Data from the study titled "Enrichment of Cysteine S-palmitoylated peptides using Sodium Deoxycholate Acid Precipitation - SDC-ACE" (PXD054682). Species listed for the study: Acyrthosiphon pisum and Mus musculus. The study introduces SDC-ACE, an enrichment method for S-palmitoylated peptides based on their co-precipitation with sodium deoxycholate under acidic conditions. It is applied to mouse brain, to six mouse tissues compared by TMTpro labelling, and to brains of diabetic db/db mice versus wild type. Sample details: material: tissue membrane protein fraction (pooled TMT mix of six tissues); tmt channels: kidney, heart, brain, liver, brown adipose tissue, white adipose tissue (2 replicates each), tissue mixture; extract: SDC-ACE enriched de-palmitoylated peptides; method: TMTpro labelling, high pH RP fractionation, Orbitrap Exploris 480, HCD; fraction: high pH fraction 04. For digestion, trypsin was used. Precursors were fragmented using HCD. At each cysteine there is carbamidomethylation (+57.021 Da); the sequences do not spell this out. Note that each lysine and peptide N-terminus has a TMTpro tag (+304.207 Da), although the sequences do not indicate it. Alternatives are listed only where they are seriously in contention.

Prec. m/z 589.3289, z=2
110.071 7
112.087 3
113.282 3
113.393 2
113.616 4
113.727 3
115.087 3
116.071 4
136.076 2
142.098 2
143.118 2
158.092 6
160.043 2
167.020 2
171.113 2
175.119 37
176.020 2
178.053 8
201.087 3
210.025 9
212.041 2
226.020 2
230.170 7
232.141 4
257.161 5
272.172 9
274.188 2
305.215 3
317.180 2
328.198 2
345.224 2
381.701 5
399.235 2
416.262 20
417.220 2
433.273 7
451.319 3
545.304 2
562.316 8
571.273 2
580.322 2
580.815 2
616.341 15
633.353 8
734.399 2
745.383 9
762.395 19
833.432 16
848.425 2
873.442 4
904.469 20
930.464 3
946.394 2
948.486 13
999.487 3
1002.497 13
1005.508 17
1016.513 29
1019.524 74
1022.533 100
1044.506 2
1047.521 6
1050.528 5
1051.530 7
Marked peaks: R-NH3 immonium = 112.087, y1-NH3 = 158.092, y1 = 175.119, y2-NH3 = 257.161, y2 = 274.188, cleaved tag = 305.215, y3-NH3 = 328.198, y3 = 345.224, y4-NH3 = 399.235, y4 = 416.262, b1 = 433.273, y5 = 545.304, b2 = 562.316, prec-H2O²⁺ = 580.322, prec-NH3²⁺ = 580.815, y6 = 616.341, b3 = 633.353, a4 = 734.399, y7 = 745.383, b4 = 762.395, b5 = 833.432, b6 = 904.469
Rank 1: QEAEAAVR, probability 99%
PTMs: only the fixed ones; Calculated mass: 1176.6423 Da; Error: +0.8 ppm; Bond coverage: 7 of 7; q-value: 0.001; Protein: DnaJ homolog subfamily C member 11 (Dnajc11, Q5U458); Protein's organism: Mus musculus; Order not fixed by the main ion series: none